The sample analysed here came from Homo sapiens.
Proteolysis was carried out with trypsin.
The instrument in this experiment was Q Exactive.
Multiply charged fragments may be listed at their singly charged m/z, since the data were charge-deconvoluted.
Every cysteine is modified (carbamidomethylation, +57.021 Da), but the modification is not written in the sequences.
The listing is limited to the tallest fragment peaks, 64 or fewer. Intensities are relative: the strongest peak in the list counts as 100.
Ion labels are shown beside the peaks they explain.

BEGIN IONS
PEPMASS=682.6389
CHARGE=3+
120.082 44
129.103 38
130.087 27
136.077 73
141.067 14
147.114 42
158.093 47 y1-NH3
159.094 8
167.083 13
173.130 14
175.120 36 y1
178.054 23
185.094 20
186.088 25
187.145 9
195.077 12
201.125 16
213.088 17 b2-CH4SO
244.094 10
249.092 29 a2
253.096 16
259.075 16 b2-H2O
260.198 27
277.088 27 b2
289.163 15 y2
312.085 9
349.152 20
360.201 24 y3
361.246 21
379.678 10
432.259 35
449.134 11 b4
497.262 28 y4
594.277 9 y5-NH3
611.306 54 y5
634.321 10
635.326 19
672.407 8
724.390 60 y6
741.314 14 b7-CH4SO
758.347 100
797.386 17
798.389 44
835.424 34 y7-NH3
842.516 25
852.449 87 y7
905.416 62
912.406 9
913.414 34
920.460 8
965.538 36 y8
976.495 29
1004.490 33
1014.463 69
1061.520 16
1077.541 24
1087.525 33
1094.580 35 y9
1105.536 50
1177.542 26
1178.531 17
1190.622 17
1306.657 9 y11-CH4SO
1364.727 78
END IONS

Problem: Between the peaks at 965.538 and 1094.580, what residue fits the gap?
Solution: Gap: 129.042 | Match: glutamate (E) | Residue mass: 129.043

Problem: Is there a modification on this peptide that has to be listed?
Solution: The answer is yes: oxidation on M1 and oxidation on M8.

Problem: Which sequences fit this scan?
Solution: M[+15.9949]EGDLNEM[+15.9949]EIQLNHANR - almost certain

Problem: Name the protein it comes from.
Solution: Myosin-2 (MYH2, Q9UKX2), residues 1624 to 1640; number of other genes with the same peptide: 3.

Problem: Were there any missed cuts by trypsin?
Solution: No site was missed.

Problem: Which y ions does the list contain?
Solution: y1, y2, y3, y4, y5, y6, y7, y8 and y9.